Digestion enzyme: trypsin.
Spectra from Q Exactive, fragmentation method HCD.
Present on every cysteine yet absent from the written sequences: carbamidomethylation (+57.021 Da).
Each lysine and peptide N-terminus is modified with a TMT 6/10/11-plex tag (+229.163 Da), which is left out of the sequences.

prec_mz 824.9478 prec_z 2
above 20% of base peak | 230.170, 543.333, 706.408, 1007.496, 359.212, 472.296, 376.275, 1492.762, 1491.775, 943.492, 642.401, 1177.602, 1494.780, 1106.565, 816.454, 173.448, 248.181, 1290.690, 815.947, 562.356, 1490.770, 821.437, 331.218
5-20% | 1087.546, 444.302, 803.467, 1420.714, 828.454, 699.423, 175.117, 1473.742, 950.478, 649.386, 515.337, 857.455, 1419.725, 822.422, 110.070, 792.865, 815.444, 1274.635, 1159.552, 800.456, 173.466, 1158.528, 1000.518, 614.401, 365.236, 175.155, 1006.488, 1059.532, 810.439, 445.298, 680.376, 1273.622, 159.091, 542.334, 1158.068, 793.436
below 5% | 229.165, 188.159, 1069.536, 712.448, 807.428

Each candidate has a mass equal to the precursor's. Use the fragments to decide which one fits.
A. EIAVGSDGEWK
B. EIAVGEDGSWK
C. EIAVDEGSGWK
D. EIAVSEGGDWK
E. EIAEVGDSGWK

Best fit: B
b and y ions matched: 14 for A, 19 for B, 14 for C, 12 for D and 14 for E.

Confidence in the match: almost certain
What each peak is: 376.275: y1+; 562.356: y2+; 649.386: y3+; 706.408: y4+; 821.437: y5+; 950.478: y6+; 1007.496: y7+; 1106.565: y8+; 1177.602: y9+; 1290.690: y10+; 359.212: b1+; 472.296: b2+; 543.333: b3+; 642.401: b4+; 699.423: b5+; 943.492: b7+; 1000.518: b8+; 1087.546: b9+; 1273.622: b10+; 1069.536: b9-H2O+; 331.218: a1+; 444.302: a2+; 515.337: a3+; 815.947: p-H2O++; 159.091: Imm-W; 230.170: tag ion; 816.454: p-H2O++ M+1; 1274.635: b10+ M+1